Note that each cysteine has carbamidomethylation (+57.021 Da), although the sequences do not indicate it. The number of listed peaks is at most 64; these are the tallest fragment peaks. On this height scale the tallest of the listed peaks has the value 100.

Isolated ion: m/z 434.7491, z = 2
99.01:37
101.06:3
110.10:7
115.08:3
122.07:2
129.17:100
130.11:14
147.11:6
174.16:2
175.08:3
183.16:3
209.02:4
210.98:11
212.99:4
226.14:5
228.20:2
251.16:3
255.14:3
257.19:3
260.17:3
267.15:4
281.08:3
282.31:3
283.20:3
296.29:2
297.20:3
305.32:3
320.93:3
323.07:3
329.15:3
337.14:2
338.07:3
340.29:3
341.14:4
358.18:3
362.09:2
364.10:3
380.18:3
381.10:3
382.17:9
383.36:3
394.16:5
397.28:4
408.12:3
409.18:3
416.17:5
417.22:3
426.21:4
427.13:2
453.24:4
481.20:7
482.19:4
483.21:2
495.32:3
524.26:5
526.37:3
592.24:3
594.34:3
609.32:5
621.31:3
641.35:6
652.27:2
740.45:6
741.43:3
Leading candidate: KVDEHIK
Est. probability: 99%
Formula: C38H65N11O12; Monoisotopic mass: 867.4814 Da; Bonds covered: 6 of 6; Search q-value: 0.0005; Source protein: DNA-directed DNA polymerase (Tb07.5F10.670, Q57UM9); Protein positions: 614-620; Order not fixed by the main ion series: none
Interpreted peaks: 147.11 y1, 260.17 y2, 397.28 y3, 526.37 y4, 641.35 y5, 740.45 y6, 228.20 b2, 609.32 b5, 129.17 y1-H2O, 210.98 b2-NH3, 592.24 b5-NH3, 101.06 a1, 110.10 imm. H, 741.43 y6+i

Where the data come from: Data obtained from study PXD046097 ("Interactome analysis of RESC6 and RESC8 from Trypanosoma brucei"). The material is from Trypanosoma brucei. Recorded for this sample: strain: procyclic form 29-13; material: mitochondrial extract; extract: streptavidin pulldown of biotinylated proteins; genotype: RESC6-TurboID, RESC14 RNAi. The peptides come from proteins digested with trypsin. Fragmentation was carried out by HCD, with Orbitrap Fusion Lumos as the instrument. Fragments were measured at unit resolution, so match them within 0.5 m/z.